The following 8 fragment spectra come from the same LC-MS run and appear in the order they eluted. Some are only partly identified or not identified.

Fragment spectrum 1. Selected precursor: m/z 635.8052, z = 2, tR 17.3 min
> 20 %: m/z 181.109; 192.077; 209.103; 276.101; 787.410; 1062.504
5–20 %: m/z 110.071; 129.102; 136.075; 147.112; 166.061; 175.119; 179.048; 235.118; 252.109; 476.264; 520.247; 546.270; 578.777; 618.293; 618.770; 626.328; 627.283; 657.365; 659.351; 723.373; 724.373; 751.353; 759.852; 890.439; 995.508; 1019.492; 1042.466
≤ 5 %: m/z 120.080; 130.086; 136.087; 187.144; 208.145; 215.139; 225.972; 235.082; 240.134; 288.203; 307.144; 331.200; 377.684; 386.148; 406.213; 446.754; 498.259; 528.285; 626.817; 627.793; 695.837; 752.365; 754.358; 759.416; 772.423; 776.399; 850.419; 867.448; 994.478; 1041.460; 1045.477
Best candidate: AHPDVPHLQPC(+57.02) - 99%
Error: +2.7 ppm | Matched intensity: 55% | Residues the ladder does not order: A1-H2, P3-D4, P6-H7
Assignments: 110.071 -> immonium H, 179.048 -> y(1), 181.109 -> a(2), 209.103 -> b(2), 235.118 -> int. HP, 276.101 -> y(2), 377.684 -> b(7)^2, 386.148 -> y(3)-H2O, 476.264 -> int. PHLQ, 498.259 -> b(9)^2, 520.247 -> b(5), 546.270 -> int. PDVPH, 627.283 -> precursor-NH3^2, 659.351 -> int. PDVPHL, 751.353 -> y(6), 754.358 -> b(7), 850.419 -> y(7), 867.448 -> b(8), 995.508 -> b(9), 1045.477 -> y(9)-NH3, 1062.504 -> y(9)

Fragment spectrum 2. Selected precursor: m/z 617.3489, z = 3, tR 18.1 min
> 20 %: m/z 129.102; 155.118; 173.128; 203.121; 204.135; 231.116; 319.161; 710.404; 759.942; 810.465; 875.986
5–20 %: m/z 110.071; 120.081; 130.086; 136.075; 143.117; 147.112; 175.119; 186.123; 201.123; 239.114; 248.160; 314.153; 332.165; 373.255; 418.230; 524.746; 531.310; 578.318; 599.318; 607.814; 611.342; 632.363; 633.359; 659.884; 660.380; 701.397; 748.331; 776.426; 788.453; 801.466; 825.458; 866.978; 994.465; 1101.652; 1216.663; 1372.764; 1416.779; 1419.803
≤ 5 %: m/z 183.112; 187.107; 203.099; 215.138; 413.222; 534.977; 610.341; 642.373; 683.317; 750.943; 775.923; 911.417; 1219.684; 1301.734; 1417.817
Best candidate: TVKTKVMTVTQ(+0.98)TLVDGK - 75%; else TVKTKVMTVTQTLVDGK via the M+1 peak - 10%
Deamidation and a 13C precursor both add about 1 Da.
Assignments for the leading candidate: 129.102 -> y(1)-H2O, 130.086 -> y(1)-NH3, 147.112 -> y(1), 173.128 -> a(2), 183.112 -> b(2)-H2O, 186.123 -> y(2)-H2O, 187.107 -> y(2)-NH3, 201.123 -> b(2), 204.135 -> y(2), 314.153 -> int. VMT-H2O, 319.161 -> y(3), 332.165 -> int. VMT, 418.230 -> y(4), 531.310 -> y(5), 611.342 -> precursor-H2O^3, 632.363 -> y(6), 825.458 -> y(15)^2

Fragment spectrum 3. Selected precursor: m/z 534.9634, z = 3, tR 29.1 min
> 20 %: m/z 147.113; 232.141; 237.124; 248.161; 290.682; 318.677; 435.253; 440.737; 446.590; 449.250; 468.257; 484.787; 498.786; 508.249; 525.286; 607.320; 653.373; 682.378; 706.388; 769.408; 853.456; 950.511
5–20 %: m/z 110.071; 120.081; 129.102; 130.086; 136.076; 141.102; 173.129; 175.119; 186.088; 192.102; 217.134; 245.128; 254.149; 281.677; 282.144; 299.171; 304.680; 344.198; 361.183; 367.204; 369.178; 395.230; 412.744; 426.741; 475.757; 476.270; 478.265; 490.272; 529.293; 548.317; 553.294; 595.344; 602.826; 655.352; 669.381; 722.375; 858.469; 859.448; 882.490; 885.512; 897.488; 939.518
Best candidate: (+57.02)-RVPDKPFVVFEGR - 60%; else RVPDK(+57.02)PFVVFEGR - 15%
The peaks do not settle the modification site.
Assignments for the leading candidate: 120.081 -> immonium F, 175.119 -> y(1), 217.134 -> int. PF-CO, 232.141 -> y(2), 245.128 -> int. PF, 318.677 -> b(5)-NH3^2, 344.198 -> int. PFV, 361.183 -> y(3), 367.204 -> b(6)-NH3^2, 440.737 -> b(7)-NH3^2, 449.250 -> b(7)^2, 475.757 -> y(8)^2, 490.272 -> b(8)-NH3^2, 498.786 -> b(8)^2, 508.249 -> y(4), 529.293 -> precursor-NH3^3, 548.317 -> b(9)^2, 607.320 -> y(5), 653.373 -> b(5), 706.388 -> y(6), 853.456 -> y(7), 897.488 -> b(7), 950.511 -> y(8)

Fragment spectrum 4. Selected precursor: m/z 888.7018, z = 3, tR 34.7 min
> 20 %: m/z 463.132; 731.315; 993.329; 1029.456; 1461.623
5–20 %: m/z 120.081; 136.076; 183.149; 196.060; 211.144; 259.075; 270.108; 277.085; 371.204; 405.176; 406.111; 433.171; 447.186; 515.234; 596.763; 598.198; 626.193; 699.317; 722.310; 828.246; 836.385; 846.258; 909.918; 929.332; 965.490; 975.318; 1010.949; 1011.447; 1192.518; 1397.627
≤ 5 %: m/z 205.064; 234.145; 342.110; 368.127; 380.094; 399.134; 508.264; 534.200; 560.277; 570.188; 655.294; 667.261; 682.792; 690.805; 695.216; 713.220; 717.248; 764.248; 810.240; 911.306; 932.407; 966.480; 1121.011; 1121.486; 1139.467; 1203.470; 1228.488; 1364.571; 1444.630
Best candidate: EMM(+31.99)GYSDFPIPGDYPNYM(+15.99)HHSK - 60%; else EM(+31.99)MGYSDFPIPGDYPNYM(+15.99)HHSK - 30%
The peaks do not settle the modification site.
Assignments for the leading candidate: 120.081 -> immonium F, 136.076 -> immonium Y, 183.149 -> int. PI-CO, 211.144 -> int. PI, 234.145 -> y(2), 270.108 -> int. PGD, 371.204 -> y(3), 406.111 -> b(3)-H2O, 433.171 -> int. PGDY, 447.186 -> int. SDFP, 463.132 -> b(4)-H2O, 508.264 -> y(4), 515.234 -> y(8)^2, 596.763 -> y(9)^2, 626.193 -> b(5)-H2O, 655.294 -> y(5), 682.792 -> y(11)^2, 699.317 -> y(12)-CH4SO^2, 713.220 -> b(6)-H2O, 722.310 -> y(12)-H2O^2, 731.315 -> y(12)^2, 828.246 -> b(7)-H2O, 836.385 -> y(14)^2, 846.258 -> b(7), 909.918 -> y(15)^2, 932.407 -> y(7), 975.318 -> b(8)-H2O, 993.329 -> b(8), 1010.949 -> y(17)^2, 1011.447 -> y(8)-H2O, 1029.456 -> y(8), 1192.518 -> y(9), 1203.470 -> b(10), 1364.571 -> y(11), 1397.627 -> y(12)-CH4SO, 1461.623 -> y(12)

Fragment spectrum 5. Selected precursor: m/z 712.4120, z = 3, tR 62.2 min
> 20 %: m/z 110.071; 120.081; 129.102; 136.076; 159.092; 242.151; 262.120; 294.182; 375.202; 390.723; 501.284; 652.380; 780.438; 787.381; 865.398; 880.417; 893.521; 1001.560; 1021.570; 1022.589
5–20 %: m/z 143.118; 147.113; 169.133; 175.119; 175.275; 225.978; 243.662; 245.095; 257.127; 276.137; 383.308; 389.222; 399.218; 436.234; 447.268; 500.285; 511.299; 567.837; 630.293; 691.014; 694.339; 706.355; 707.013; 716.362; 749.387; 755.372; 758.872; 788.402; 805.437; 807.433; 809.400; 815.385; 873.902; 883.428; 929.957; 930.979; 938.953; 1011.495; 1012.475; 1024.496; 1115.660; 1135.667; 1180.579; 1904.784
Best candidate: (+57.02)-LRDPLQLQLPVQQLTTSK - 20%; else LRD(+57.02)PLQLQLPVQQLTTSK - 5%
The peaks do not settle the modification site.
Assignments for the leading candidate: 129.102 -> y(1)-H2O, 143.118 -> a(1), 147.113 -> y(1), 159.092 -> y(3)-H2O^2, 390.723 -> b(6)^2, 436.234 -> y(4), 447.268 -> b(7)^2, 501.284 -> y(9)^2, 511.299 -> b(8)^2, 567.837 -> b(9)^2, 652.380 -> b(5), 780.438 -> b(6), 788.402 -> y(7)-NH3, 805.437 -> y(7), 893.521 -> b(7), 1001.560 -> y(9), 1021.570 -> b(8)

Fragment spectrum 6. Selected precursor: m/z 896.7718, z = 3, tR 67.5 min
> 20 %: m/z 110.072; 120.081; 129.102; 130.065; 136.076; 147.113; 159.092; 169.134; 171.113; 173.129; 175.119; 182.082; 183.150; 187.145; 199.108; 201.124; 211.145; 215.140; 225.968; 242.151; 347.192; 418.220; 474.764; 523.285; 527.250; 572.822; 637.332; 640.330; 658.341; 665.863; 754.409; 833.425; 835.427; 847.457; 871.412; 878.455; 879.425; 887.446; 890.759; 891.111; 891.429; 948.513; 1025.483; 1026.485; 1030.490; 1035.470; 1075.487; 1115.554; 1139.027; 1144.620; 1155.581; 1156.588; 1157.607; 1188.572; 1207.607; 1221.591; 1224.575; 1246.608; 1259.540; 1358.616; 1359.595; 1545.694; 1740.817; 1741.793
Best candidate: TPISDALHLPVWVD(-18.01)NDGNC(+57.02)AALAEK - 15%; else TPISDALHLPVWVDND(-18.01)GNC(+57.02)AALAEK - 15%
The peaks do not settle the modification site.
Assignments for the leading candidate: 110.072 -> immonium H, 129.102 -> y(1)-H2O, 147.113 -> y(1), 159.092 -> immonium W, 171.113 -> a(2), 173.129 -> int. IS-CO, 183.150 -> int. PI-CO, 199.108 -> b(2), 201.124 -> int. IS, 211.145 -> int. PI, 347.192 -> y(3), 418.220 -> b(8)^2, 474.764 -> b(9)^2, 523.285 -> b(10)^2, 572.822 -> b(11)^2, 665.863 -> b(12)^2, 835.427 -> b(8), 878.455 -> b(16)^2, 890.759 -> precursor-H2O^3, 891.111 -> precursor-NH3^3, 948.513 -> b(9), 1035.470 -> b(19)-NH3^2, 1144.620 -> b(11), 1259.540 -> y(12), 1358.616 -> y(13), 1740.817 -> y(16)

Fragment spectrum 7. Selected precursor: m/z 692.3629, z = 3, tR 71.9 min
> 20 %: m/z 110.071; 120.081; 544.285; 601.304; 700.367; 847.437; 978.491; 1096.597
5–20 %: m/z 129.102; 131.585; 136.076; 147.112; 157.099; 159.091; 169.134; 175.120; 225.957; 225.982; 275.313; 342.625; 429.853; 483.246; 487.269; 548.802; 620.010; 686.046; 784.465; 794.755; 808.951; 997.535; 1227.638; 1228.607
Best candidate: LMHFLQLNVMFVGGPNTR via the M+1 peak - 90%
Matched intensity: 73% | Residues the ladder does not order: L1-N8, P15-T17
Assignments: 110.071 -> immonium H, 120.081 -> immonium F, 129.102 -> int. VG-CO, 157.099 -> int. VG, 175.120 -> y(1), 487.269 -> y(4), 544.285 -> y(5), 548.802 -> b(9)^2, 601.304 -> y(6), 700.367 -> y(7), 847.437 -> y(8), 978.491 -> y(9), 997.535 -> b(8), 1096.597 -> b(9), 1227.638 -> b(10)

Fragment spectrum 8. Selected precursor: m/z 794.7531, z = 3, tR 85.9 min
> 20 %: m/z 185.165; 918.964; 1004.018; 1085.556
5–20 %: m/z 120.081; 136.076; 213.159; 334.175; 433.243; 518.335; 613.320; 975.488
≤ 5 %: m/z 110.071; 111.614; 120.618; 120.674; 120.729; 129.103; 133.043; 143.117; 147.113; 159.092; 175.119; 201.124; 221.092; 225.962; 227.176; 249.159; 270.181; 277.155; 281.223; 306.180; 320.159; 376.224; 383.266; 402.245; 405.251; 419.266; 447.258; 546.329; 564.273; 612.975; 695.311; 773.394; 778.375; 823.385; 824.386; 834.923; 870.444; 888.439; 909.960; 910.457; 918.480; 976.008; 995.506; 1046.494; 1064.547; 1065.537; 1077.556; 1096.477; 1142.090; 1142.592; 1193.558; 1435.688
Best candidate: no confident match

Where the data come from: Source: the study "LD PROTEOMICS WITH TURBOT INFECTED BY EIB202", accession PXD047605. Species: Scophthalmus maximus. The sample: material: liver lipid droplets; time: 48 hours post-injection; treatment: PBS injection (control). The sample was digested using trypsin. How were the spectra acquired? On Q Exactive HF, using HCD.